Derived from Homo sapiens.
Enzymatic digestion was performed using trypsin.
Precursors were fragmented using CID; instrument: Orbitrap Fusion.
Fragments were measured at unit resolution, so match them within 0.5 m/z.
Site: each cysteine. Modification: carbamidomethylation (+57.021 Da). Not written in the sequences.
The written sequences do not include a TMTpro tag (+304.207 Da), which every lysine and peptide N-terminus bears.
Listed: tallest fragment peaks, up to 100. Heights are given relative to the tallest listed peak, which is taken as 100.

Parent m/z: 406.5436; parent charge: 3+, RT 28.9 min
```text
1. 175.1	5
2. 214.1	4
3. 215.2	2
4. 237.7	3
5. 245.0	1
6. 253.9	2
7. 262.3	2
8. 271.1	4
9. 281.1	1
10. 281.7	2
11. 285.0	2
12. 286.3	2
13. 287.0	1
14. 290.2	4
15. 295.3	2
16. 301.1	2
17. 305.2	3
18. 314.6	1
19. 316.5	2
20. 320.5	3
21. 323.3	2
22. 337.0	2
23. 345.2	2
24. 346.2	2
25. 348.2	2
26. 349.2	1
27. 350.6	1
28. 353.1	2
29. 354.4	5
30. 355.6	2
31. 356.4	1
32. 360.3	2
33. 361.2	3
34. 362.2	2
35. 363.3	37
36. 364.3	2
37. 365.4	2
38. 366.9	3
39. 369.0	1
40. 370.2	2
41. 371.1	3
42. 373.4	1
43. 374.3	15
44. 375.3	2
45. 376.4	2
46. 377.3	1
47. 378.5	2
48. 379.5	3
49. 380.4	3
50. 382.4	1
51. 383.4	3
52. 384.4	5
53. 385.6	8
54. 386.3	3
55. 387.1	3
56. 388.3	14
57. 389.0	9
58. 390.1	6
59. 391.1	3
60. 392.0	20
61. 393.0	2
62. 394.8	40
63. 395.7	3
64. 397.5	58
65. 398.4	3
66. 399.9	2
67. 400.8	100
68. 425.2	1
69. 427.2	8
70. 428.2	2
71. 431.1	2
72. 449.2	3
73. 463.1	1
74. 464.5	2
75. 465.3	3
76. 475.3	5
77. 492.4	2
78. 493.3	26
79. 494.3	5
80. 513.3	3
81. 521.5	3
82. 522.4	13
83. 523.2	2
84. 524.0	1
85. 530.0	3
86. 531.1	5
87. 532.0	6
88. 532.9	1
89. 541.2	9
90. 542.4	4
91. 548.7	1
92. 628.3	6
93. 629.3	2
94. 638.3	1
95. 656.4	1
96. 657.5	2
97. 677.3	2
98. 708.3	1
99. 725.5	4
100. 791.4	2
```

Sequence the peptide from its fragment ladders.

Given a precursor m/z of 406.5436 and a charge of 3+, the neutral mass equals 1216.609 Da.

From a start of water plus a proton (19.018), the y ions read from the C-terminal end:
y1 175.1: +156.1 = R
y2 290.2: +115.1 = D
y3 427.2: +137.0 = H
y4 541.2: +114.0 = N
y5 628.3: +87.1 = S
From the last y ion up to MH+: 589.3 = tentatively E + R, or V + W, after taking off the terminal +304.21, order unknown

From a start of one proton (1.007), the b ions read from the N-terminal end:
b2 493.3: +492.3 = tentatively G + M, or S + T, after taking off the terminal +304.21, order unknown
b4 677.3: +184.0 = tentatively A + L/I, or P + S, order unknown
b5 791.4: +114.1 = N
Taking water and the last b ion from MH+ leaves 408.2 = unidentified residues

Across the two ladders, b 493.3 to the complement of y 628.3: 97.0 = P

These singly charged ions give only part of the sequence: {492.3}PSNHDR.

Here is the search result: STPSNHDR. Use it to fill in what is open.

492.3 = (+304.21)-ST (calculated 492.287)
Peptide mass: 1216.612 Da (calculated).

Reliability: very high
Ions assigned:
- 175.1: y1
- 290.2: y2
- 363.3: y6(2+)
- 400.8: precursor-H2O(3+)
- 427.2: y3
- 428.2: y3 M+1
- 475.3: b2-H2O
- 493.3: b2
- 494.3: b2 M+1
- 522.4: b7(2+)
- 541.2: y4
- 542.4: y4 M+1
- 628.3: y5
- 629.3: y5 M+1
- 677.3: b4
- 791.4: b5